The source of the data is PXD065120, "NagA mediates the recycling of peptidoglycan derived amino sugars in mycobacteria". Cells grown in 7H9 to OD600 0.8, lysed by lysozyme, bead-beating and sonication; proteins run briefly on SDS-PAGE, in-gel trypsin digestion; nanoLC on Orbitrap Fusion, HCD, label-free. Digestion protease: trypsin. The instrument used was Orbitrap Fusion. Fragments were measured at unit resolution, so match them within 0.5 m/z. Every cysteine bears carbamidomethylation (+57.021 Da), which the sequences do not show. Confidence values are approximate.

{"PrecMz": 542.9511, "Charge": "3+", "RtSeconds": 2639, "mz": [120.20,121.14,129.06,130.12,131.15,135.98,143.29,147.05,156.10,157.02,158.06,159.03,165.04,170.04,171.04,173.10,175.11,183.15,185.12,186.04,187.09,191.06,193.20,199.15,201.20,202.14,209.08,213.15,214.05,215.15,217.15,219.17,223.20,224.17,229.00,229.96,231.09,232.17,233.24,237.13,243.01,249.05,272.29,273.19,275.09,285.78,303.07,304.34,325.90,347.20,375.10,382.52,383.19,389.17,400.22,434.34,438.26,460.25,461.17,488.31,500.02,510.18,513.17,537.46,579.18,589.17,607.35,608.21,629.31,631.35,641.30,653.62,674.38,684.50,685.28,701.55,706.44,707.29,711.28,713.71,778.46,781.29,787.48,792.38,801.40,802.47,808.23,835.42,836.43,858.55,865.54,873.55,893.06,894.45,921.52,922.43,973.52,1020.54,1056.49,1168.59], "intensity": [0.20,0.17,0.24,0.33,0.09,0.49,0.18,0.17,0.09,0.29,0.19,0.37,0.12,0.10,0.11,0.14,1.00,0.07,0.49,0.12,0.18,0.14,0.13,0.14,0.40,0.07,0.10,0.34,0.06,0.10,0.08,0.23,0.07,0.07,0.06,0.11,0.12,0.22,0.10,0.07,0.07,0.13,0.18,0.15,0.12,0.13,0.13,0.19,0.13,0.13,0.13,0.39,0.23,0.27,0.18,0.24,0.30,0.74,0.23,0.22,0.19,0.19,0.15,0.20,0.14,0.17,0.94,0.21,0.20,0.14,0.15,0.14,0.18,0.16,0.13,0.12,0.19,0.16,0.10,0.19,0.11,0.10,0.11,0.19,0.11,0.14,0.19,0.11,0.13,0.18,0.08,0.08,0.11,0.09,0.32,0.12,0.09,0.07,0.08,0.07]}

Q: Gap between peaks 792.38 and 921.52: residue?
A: A residue mass of 129.04, that of glutamate (E), matches the observed gap of 129.14.

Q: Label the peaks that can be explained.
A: y1 at 175.11 | y3 at 389.17 | y4 at 460.25 | y5 at 607.35 | y6 at 706.44 | y7 at 835.42 | y8 2+ at 500.02 | y10 at 1168.59 | y11 2+ at 653.62 | b2 at 185.12 | b6 at 629.31 | b7 at 792.38 | b8 at 921.52 | b9 at 1020.54 | F immonium at 120.20 | Y immonium at 135.98 | y4 isotope at 461.17 | y5 isotope at 608.21 | b8 isotope at 922.43

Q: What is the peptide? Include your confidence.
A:
1. IAHHLGYEVFAVDR (99%)

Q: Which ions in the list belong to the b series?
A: b2, b6, b7, b8 and b9.

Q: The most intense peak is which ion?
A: m/z 175.11 is labelled y1, which refers to the last residue (R), charge 1+.

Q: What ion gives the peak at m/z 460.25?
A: Ion y4 is the peak at m/z 460.25: the last 4 residues (AVDR), charge 1+.